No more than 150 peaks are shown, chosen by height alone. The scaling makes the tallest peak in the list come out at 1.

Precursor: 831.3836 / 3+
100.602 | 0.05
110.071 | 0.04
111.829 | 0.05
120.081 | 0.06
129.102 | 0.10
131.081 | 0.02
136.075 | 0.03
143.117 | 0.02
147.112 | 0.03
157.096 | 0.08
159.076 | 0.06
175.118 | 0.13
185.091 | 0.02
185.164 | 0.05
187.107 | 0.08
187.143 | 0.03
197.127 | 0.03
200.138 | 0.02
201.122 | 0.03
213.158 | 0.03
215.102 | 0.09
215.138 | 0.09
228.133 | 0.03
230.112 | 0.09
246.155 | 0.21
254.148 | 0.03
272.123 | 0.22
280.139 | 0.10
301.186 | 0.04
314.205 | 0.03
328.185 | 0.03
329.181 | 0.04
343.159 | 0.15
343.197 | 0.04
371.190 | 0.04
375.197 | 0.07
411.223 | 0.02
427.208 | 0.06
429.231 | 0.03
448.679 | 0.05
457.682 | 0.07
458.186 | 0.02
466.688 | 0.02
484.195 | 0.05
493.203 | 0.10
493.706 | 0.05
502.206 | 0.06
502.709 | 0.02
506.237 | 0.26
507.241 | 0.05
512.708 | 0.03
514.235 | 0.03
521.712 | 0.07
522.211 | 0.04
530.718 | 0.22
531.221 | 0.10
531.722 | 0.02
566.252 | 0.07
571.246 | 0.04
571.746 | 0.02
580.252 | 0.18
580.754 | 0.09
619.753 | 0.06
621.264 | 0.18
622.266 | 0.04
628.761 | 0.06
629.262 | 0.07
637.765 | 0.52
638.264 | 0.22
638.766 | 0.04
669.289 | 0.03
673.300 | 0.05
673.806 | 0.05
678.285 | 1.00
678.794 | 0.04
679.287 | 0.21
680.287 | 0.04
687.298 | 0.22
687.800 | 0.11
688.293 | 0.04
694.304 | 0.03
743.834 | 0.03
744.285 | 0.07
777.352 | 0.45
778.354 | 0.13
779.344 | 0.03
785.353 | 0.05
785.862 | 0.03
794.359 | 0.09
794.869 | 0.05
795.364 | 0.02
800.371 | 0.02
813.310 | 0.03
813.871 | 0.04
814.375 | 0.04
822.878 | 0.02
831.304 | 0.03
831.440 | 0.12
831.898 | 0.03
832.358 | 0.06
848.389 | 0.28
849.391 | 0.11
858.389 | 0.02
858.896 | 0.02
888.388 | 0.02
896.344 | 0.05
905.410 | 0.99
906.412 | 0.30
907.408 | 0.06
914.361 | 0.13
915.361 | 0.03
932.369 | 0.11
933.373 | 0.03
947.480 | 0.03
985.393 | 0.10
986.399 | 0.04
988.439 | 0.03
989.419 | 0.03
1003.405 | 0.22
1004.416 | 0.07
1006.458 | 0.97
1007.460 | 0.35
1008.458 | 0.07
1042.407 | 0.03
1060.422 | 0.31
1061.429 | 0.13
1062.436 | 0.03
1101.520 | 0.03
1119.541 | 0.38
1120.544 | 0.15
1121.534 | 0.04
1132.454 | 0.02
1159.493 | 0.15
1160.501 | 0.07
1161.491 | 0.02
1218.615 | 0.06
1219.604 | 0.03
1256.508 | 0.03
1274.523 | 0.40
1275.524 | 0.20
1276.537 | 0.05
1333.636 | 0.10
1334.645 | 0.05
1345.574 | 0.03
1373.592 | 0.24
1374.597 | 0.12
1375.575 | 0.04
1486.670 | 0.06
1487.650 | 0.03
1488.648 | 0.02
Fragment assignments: imm H = 110.071, imm F = 120.081, int. GV-CO = 129.102, int. TG-CO = 131.081, int. GV = 157.096, int. TG = 159.076, y1+ = 175.118, int. VI-CO = 185.164, int. VD-CO = 187.107, int. IT-CO = 187.143, int. IT-H2O = 197.127, int. VI = 213.158, int. VD = 215.102, int. IT = 215.138, int. AGV = 228.133, int. TAG = 230.112, y2+ = 246.155, int. GVD = 272.123, b3+ = 280.139, int. VIT = 314.205, int. DVI = 328.185, int. TAGV = 329.181, int. AGVD = 343.159, int. ITGA = 343.197, int. GVDV = 371.190, y3+ = 375.197, b4+ = 427.208, int. DVIT = 429.231, b9-H2O++ = 457.682, b9-H2O++ isotope = 458.186, b9++ = 466.688, b10-H2O++ = 493.203, b10-H2O++ isotope = 493.706, b10++ = 502.206, b10++ isotope = 502.709, y4+ = 506.237, y4+ isotope = 507.241, b5+ = 514.235, b11-H2O++ = 521.712, b11-H2O++ isotope = 522.211, b11++ = 530.718, b11++ isotope = 531.221, b11++ 2nd isotope = 531.722, b12-H2O++ = 571.246, b12-H2O++ isotope = 571.746, b12++ = 580.252, b12++ isotope = 580.754, y5+ = 621.264, y5+ isotope = 622.266, b13-H2O++ = 628.761, b6+ = 629.262, b13++ = 637.765, b13++ isotope = 638.264, b13++ 2nd isotope = 638.766, y6+ = 678.285, y6+ isotope = 679.287, y6+ 2nd isotope = 680.287, b14++ = 687.298, b14++ isotope = 687.800, b15++ = 743.834, b7+ = 744.285, y7+ = 777.352, y7+ isotope = 778.354, b16-H2O++ = 785.353, b16-H2O++ isotope = 785.862, b16++ = 794.359, b8-H2O+ = 813.310, b17-H2O++ = 813.871, b17-H2O++ isotope = 814.375, b17++ = 822.878, y8+ = 848.389, y8+ isotope = 849.391, b18++ = 858.389, b18++ isotope = 858.896, y9-NH3+ = 888.388, y9+ = 905.410, y9+ isotope = 906.412, y9+ 2nd isotope = 907.408, b9-H2O+ = 914.361, b9-H2O+ isotope = 915.361, b9+ = 932.369, b9+ isotope = 933.373, b10-H2O+ = 985.393, b10-H2O+ isotope = 986.399, y10-H2O+ = 988.439, b10+ = 1003.405, b10+ isotope = 1004.416, y10+ = 1006.458, y10+ isotope = 1007.460, y10+ 2nd isotope = 1008.458, b11-H2O+ = 1042.407, b11+ = 1060.422, b11+ isotope = 1061.429, b11+ 2nd isotope = 1062.436, y11-H2O+ = 1101.520, y11+ = 1119.541, y11+ isotope = 1120.544, b12+ = 1159.493, b12+ isotope = 1160.501, y12+ = 1218.615, b13-H2O+ = 1256.508, b13+ = 1274.523, b13+ isotope = 1275.524, b13+ 2nd isotope = 1276.537, y13+ = 1333.636, y13+ isotope = 1334.645, b14+ = 1373.592, b14+ isotope = 1374.597, b15+ = 1486.670
Peptide call: AAHFSDDSTAGVDVITGAVGDMEAR
Probability: 0.99
Calculated monoisotopic mass: 2491.1285 Da | Share of listed intensity explained: 90% | Bond coverage: 21 of 24 | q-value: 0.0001

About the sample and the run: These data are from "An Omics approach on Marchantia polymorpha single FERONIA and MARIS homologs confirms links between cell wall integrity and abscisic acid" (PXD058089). Biological source: Marchantia polymorpha. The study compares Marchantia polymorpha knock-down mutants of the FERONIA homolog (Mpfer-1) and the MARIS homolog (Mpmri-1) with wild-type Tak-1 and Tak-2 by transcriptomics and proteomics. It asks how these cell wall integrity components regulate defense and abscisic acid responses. Digestion: trypsin. MS2 spectra: HCD, acquired on Q Exactive Plus.